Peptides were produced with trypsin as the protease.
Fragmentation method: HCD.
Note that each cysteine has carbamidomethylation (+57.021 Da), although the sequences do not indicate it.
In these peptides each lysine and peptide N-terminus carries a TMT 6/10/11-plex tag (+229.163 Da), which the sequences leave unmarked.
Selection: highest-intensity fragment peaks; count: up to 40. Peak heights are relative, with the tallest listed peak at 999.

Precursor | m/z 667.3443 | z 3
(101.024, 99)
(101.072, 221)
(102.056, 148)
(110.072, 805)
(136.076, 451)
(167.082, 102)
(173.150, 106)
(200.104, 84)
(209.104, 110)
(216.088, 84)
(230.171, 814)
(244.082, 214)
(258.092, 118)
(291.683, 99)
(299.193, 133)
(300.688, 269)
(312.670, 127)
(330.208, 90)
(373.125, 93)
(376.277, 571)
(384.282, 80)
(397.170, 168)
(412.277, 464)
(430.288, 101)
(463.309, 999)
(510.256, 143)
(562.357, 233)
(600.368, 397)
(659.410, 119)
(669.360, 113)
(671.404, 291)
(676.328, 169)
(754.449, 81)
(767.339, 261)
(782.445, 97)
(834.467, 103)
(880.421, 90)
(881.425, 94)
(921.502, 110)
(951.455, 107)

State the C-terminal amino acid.
It is lysine (K).

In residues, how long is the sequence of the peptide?
13 amino acid residues.

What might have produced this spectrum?
S(ph)LPCLAQSYAHSK
How sure: 99%

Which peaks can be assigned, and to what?
y2 (463.309), tag ion (230.171), imm H (110.072), y1 (376.277), b2-H3PO4 (412.277), imm Y (136.076), y3 (600.368), y4 (671.404), y3++ (300.688), b4 (767.339), imm Q (101.072), b1 (397.170), b2 (510.256), internal PC (258.092), b4-H3PO4 (669.360), y6 (921.502), internal AH (209.104), b6 (951.455), y5 (834.467), y3-H2O++ (291.683), b5-H3PO4 (782.445), b5 isotope (881.425), b5 (880.421), internal AQ (200.104)